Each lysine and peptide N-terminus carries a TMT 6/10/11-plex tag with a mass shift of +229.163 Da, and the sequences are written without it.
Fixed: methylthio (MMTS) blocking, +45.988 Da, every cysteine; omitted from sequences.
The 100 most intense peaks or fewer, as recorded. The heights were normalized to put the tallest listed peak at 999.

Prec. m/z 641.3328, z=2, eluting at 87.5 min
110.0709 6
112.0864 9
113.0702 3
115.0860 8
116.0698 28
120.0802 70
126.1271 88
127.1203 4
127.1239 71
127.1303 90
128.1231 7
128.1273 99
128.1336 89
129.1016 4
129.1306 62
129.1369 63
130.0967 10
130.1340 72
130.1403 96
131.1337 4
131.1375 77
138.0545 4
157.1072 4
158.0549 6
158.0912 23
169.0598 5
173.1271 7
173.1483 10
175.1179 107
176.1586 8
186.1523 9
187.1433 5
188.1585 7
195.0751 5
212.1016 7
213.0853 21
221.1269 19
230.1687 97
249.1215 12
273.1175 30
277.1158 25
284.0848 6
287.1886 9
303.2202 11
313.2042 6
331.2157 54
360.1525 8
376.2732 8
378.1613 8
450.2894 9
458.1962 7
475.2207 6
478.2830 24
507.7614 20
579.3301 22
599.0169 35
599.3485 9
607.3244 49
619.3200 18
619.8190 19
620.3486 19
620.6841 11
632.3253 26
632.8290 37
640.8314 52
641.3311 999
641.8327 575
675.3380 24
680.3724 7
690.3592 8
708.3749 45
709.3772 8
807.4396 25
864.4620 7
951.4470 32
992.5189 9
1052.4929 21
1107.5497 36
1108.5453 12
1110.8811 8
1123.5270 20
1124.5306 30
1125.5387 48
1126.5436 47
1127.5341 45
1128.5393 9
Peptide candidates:
1. TFETVGQDR | 0.99
PTMs: only the fixed ones
Calculated monoisotopic mass: 1280.6564 Da
Precursor mass error: -4.1 ppm
Matched intensity: 84%
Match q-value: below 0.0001
Precursor neutral mass: 1280.651 Da
Interpreted peaks:
112.0864	Imm-R-NH3
120.0802	Imm-F
126.1271	reporter ion
127.1203	reporter ion
127.1239	reporter ion
127.1303	reporter ion
128.1231	reporter ion
128.1273	reporter ion
128.1336	reporter ion
129.1306	reporter ion
129.1369	reporter ion
130.1340	reporter ion
130.1403	reporter ion
131.1337	reporter ion
131.1375	reporter ion
157.1072	y1-H2O+
158.0912	y1-NH3+
175.1179	y1+
230.1687	intact tag
249.1215	internal FE-CO
273.1175	y2-NH3+
277.1158	internal FE
303.2202	a1+
331.2157	b1+
360.1525	internal FET-H2O
378.1613	internal FET
450.2894	a2+
458.1962	y4-NH3+
475.2207	y4+
478.2830	b2+
579.3301	a3+
607.3244	b3+
632.3253	precursor-H2O++
632.8290	precursor-H2O++ isotope
641.3311	precursor++
641.8327	precursor++ isotope
675.3380	y6+
680.3724	a4+
690.3592	b4-H2O+
708.3749	b4+
709.3772	b4+ isotope
807.4396	b5+
864.4620	b6+
951.4470	y8+
992.5189	b7+
1107.5497	b8+
1108.5453	b8+ isotope

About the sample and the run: Species listed for the study: Mus musculus and Rattus norvegicus. Proteins were subjected to digestion with trypsin. Tandem mass spectra were obtained on Q Exactive HF.